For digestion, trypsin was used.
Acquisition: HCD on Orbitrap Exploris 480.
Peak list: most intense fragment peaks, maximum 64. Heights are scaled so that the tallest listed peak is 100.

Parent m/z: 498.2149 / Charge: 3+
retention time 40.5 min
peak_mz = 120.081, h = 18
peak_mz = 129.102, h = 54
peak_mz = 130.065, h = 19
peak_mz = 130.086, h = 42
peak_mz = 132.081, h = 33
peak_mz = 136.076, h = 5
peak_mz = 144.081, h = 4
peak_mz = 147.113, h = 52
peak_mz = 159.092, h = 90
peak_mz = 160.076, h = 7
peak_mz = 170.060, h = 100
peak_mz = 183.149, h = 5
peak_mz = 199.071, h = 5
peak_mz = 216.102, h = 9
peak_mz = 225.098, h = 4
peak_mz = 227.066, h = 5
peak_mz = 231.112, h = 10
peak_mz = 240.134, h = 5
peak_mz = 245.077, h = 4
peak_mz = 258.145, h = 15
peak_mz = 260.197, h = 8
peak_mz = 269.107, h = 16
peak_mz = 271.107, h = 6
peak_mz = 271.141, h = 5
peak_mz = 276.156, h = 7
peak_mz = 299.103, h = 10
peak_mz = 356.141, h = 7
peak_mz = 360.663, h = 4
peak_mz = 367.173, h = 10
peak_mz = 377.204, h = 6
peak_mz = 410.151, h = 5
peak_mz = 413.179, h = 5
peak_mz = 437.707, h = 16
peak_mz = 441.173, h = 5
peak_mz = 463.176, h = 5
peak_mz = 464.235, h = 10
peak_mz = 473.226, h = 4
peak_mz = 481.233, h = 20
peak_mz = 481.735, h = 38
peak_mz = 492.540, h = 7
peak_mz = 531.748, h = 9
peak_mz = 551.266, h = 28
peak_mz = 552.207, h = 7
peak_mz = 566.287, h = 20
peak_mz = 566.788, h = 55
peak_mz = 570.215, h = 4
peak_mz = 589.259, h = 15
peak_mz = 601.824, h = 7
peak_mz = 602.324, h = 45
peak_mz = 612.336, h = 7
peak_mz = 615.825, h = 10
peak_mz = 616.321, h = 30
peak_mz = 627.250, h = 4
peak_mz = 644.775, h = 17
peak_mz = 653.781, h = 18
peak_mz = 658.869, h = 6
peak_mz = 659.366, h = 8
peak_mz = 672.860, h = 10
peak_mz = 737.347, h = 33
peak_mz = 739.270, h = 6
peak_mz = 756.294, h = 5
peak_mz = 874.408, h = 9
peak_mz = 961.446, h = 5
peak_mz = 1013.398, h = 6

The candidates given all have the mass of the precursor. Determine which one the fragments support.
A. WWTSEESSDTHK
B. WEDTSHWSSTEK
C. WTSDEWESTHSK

Answer: B
Count the b and y ions that match: 2 for A, 13 for B and 4 for C.

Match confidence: 0.99
Identified fragments:
129.10	y1-H2O
130.09	y1-NH3
147.11	y1
159.09	imm W
258.15	y2-H2O
276.16	y2
360.66	y6-NH3²⁺
377.20	y3
437.71	y7²⁺
441.17	internal DTSH
464.24	y4
492.54	prec-NH3³⁺
531.75	y9²⁺
551.27	y5
589.26	y10²⁺
644.78	y11-H2O²⁺
653.78	y11²⁺
737.35	y6
756.29	b6
874.41	y7
961.45	y8